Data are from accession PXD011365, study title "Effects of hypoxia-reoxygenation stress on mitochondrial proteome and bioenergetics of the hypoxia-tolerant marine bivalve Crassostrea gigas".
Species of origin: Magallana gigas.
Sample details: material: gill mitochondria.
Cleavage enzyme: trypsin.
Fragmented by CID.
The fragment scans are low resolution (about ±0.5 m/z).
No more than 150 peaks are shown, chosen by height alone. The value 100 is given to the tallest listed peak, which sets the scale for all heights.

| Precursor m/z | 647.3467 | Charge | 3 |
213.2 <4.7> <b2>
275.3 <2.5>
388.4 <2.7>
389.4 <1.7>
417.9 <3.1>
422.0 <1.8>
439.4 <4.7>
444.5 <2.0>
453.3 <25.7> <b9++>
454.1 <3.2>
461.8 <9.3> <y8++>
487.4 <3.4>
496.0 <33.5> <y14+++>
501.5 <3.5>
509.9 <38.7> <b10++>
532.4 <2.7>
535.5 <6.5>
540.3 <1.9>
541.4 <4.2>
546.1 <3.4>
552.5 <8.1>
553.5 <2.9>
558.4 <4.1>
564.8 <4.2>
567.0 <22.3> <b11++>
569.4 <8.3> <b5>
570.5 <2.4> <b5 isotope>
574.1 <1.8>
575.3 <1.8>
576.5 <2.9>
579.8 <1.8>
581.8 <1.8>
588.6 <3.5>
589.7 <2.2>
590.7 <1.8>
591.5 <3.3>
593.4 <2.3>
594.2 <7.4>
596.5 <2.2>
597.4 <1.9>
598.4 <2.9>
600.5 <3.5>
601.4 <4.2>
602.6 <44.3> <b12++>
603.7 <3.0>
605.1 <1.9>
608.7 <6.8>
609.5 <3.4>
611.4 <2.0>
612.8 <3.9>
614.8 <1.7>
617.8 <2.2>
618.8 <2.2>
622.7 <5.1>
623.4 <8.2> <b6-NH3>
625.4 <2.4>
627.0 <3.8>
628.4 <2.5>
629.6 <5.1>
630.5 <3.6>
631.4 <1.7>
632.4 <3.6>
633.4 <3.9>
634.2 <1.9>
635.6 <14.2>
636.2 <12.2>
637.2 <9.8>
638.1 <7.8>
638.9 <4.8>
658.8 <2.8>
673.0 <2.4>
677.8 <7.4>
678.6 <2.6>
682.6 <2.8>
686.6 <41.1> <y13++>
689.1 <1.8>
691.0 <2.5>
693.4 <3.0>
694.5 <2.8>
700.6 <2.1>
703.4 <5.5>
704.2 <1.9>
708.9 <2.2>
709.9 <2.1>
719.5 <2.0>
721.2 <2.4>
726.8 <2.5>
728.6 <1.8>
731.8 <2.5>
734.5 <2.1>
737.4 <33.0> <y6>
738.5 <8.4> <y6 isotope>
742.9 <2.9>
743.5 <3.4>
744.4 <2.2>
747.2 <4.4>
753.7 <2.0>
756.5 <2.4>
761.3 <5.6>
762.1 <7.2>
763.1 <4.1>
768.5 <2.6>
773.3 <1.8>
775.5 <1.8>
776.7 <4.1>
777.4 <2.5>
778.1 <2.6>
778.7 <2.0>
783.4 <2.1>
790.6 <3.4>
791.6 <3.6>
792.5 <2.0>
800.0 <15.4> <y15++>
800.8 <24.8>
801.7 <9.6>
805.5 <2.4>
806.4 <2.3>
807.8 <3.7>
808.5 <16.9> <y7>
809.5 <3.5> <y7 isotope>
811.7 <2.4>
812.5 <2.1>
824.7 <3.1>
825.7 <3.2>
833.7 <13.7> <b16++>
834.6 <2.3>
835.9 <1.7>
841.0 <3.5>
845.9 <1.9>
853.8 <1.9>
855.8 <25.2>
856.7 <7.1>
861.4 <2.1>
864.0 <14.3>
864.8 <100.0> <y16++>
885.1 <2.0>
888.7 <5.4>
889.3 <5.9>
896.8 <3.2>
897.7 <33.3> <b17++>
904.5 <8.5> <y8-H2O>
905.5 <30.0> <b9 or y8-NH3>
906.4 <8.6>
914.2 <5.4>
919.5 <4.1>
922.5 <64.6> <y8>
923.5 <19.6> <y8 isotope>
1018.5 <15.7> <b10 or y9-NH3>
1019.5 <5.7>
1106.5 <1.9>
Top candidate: LVENIAGHAINASDFLQK (prob. 99%)
Elemental formula: C86H138N24O27